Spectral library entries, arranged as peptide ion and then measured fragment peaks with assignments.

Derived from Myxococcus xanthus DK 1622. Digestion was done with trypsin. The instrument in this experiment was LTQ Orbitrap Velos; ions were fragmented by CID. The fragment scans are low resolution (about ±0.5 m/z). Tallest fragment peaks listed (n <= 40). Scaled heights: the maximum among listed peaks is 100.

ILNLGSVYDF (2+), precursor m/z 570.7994
mz=279.19 int=13
mz=281.29 int=24 <y2>
mz=306.25 int=12
mz=334.28 int=32
mz=341.37 int=17 <b3>
mz=405.16 int=32
mz=426.45 int=13 <a4>
mz=440.16 int=15
mz=444.35 int=45 <y3>
mz=454.41 int=19 <b4>
mz=457.31 int=33
mz=471.14 int=26
mz=473.39 int=12
mz=497.13 int=12
mz=525.27 int=16
mz=526.46 int=19
mz=527.42 int=15
mz=536.28 int=13
mz=542.26 int=47
mz=543.23 int=80 <y4>
mz=548.15 int=12
mz=549.12 int=14
mz=552.42 int=56
mz=553.23 int=100
mz=554.25 int=33
mz=561.33 int=27
mz=562.17 int=16
mz=581.46 int=16 <b6-NH3>
mz=598.34 int=41 <b6>
mz=630.47 int=20 <y5>
mz=679.43 int=19
mz=680.37 int=21
mz=687.29 int=25 <y6>
mz=697.65 int=33 <b7>
mz=800.54 int=21 <y7>
mz=840.45 int=13
mz=843.43 int=21
mz=860.63 int=37 <b8>
mz=939.71 int=17
mz=975.61 int=57 <b9>
Confidence in the match: near certain, 99%